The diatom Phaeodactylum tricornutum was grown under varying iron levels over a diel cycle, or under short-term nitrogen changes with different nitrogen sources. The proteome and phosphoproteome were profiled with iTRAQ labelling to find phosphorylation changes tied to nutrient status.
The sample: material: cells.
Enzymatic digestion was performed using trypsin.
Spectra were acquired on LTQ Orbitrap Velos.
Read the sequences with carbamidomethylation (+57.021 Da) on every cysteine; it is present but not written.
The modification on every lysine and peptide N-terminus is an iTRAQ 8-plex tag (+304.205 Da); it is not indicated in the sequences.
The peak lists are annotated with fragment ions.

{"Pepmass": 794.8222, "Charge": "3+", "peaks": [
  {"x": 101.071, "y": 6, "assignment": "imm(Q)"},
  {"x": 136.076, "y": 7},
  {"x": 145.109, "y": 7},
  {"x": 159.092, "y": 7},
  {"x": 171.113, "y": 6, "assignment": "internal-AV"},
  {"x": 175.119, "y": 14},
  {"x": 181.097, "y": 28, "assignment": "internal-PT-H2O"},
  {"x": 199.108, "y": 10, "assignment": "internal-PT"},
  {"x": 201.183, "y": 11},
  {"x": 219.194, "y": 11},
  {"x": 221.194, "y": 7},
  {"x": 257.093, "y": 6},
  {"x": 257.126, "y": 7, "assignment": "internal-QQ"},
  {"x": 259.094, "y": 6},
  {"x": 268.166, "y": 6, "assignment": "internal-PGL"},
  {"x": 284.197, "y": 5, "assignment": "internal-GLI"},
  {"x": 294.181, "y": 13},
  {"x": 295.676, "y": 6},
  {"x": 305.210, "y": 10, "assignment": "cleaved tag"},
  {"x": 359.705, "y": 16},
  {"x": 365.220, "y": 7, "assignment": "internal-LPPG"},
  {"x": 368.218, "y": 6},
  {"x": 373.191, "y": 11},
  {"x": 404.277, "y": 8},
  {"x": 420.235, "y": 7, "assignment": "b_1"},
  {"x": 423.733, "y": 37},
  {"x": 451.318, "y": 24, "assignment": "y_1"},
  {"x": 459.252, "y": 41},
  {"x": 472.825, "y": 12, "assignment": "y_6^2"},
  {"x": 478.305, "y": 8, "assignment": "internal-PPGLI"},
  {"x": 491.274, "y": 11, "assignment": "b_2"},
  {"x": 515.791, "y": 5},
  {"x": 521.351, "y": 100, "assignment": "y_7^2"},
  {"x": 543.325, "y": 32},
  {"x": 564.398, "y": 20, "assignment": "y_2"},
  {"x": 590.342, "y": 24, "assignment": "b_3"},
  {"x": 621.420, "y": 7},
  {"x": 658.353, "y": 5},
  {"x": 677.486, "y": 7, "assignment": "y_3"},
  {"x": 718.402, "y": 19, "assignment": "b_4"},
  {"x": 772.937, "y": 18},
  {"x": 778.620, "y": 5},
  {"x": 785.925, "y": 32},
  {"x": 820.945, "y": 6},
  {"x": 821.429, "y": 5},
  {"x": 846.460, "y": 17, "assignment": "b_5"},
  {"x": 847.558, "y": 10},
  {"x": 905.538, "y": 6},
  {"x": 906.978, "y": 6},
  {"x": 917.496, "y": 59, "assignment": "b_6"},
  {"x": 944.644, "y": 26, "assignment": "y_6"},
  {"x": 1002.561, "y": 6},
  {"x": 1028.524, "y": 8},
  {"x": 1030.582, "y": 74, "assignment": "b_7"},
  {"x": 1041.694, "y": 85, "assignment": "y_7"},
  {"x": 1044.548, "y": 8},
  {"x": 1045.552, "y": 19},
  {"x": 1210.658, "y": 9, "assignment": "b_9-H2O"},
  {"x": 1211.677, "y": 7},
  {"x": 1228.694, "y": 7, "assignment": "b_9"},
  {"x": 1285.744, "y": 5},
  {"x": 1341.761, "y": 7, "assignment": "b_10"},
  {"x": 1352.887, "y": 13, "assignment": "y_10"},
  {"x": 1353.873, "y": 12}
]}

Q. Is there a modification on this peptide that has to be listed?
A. No modifications to list.

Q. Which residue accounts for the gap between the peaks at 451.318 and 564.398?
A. A difference of 113.080 is observed; it matches leucine or isoleucine (L/I), residue mass 113.084.

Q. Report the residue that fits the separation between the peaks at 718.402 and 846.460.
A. Observed difference: 128.058. Matching residue: glutamine (Q). Residue mass: 128.059.

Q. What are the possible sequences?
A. DAVQQALPTLPPGLILK
Confidence in the match: 99%

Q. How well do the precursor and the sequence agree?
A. The error is -2.5 ppm, given a calculated m/z of 794.8242.

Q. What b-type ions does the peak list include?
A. b1, b2, b3, b4, b5, b6, b7, b9 and b10.

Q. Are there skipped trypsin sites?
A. The peptide contains none.

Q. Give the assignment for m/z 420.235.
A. m/z 420.235 is labelled b_1, which refers to the first residue (D), charge 1+.